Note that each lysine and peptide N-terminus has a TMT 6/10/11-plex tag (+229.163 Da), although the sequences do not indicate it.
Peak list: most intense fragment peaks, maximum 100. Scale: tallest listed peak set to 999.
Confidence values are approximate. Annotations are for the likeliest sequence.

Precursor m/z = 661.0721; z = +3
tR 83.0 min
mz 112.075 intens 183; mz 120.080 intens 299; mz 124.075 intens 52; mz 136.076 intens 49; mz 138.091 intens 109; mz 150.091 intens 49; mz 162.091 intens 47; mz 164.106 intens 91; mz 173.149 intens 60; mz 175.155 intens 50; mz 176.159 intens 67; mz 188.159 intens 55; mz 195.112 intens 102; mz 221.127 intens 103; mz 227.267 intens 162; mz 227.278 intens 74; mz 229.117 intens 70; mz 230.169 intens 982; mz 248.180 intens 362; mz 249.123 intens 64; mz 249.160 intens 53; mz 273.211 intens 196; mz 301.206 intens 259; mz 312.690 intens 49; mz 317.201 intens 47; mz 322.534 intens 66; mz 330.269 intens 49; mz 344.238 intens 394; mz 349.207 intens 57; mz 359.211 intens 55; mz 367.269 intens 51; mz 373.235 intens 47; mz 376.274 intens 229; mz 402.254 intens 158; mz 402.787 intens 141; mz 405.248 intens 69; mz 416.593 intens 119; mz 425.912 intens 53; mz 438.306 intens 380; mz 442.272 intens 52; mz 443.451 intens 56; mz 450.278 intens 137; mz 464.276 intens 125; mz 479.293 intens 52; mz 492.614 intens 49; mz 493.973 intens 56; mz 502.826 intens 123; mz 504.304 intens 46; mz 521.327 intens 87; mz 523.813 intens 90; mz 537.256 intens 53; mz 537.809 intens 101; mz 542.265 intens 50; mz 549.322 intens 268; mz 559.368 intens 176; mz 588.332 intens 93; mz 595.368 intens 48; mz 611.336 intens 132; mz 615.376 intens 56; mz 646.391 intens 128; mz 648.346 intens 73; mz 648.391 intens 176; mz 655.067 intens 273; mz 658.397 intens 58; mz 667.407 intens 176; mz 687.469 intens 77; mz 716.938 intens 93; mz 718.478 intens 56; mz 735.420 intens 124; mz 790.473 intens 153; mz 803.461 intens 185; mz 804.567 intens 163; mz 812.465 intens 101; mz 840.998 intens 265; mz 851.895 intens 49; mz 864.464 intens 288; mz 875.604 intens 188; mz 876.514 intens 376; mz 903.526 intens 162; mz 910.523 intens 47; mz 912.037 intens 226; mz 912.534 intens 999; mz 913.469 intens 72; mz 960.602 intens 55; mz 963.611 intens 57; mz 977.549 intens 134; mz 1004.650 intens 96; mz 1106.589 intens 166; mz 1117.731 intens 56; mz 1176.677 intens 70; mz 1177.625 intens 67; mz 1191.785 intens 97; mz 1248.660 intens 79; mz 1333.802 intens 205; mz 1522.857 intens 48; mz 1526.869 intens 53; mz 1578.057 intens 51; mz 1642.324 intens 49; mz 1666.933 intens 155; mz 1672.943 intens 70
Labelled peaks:
120.080  immonium F
221.127  TF-CO internal
230.169  intact tag
249.123  TF internal
273.211  a1
301.206  b1
367.269  y2^2
376.274  y1
402.254  b2
402.787  y3^2
438.306  y4^2
502.826  y5^2
521.327  a3
549.322  b3
559.368  y6^2
615.376  y7-NH3^2
648.391  b4
655.067  parent-H2O^3
658.397  y8-H2O^2
667.407  y8^2
716.938  y9^2
735.420  b5
790.473  y10^2
803.461  b11^2
804.567  y3
840.998  y11^2
864.464  b6
875.604  y4
977.549  b7
1004.650  y5
1106.589  b8
1117.731  y6
1177.625  b9
1248.660  b10
1333.802  y8
Potential peptides: {"ATFVSELEAAKK": "very strong"}
Modifications: only the fixed ones
Monoisotopic mass: 1980.1864 Da
Error: +4.1 ppm
Backbone bonds with an ion: 11 of 11
From protein: Transcriptional adapter 1 (TADA1, Q96BN2)
Residues whose order the peaks leave open: none

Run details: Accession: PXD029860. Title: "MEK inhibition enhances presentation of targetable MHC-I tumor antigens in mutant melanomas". In terms of species, the sample is from Homo sapiens. The sample: strain: SK-MEL-28; material: melanoma cells. Proteins were subjected to digestion with trypsin. MS/MS on Orbitrap Exploris 480, fragmentation by HCD.